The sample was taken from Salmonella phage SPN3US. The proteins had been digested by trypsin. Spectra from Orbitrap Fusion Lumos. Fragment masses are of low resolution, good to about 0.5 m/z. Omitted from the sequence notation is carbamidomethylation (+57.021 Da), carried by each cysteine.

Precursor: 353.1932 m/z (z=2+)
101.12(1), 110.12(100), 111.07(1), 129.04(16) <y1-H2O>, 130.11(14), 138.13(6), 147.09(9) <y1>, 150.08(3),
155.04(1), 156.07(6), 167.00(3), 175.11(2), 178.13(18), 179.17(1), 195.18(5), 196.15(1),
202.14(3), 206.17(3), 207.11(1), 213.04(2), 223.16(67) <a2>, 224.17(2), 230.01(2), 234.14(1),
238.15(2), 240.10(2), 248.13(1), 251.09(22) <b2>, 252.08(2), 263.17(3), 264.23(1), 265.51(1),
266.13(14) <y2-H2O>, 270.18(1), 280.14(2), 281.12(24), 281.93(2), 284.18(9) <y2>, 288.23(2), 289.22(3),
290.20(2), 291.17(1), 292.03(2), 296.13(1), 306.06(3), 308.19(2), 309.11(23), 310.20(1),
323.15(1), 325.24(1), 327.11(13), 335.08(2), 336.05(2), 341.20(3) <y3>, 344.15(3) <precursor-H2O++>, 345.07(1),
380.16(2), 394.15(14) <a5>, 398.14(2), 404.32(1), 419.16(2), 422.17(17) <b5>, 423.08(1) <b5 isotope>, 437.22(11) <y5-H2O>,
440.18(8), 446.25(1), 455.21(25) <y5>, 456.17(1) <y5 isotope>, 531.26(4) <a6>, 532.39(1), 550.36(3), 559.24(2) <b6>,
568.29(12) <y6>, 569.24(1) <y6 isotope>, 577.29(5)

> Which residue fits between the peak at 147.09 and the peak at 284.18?
The gap amounts to 137.09; the matching residue is histidine (H) at residue mass 137.06.

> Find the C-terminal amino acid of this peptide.
Lysine (K)

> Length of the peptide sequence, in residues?
It contains 7 residues.

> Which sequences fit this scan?
HIGGGHK (prob. 99%)